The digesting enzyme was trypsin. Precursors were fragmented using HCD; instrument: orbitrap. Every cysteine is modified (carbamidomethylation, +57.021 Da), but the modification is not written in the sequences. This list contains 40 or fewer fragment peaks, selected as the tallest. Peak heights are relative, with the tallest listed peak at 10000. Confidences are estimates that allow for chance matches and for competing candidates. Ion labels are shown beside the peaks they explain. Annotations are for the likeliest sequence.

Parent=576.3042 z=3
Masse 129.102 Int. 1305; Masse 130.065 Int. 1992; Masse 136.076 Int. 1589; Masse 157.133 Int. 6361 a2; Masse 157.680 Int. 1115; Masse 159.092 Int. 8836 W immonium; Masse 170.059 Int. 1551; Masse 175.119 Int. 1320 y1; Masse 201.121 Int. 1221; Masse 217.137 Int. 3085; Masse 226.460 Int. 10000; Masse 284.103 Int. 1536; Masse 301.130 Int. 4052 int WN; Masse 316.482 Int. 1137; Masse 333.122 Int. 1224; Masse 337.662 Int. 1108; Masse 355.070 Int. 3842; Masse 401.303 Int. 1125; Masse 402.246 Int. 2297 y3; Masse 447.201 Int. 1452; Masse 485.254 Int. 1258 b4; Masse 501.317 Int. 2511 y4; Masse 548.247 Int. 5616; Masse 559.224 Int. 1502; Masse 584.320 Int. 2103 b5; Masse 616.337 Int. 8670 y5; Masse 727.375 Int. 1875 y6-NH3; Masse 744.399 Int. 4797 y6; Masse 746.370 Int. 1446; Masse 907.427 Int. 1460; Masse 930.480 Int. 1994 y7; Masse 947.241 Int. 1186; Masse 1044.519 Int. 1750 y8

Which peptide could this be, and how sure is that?
AIWNVVNWQDVQVR, probability 99%

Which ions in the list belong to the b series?
b4 and b5.

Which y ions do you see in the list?
y1, y3, y4, y5, y6, y7 and y8.

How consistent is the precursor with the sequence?
Error -2.5 ppm vs. calculated m/z 576.3056.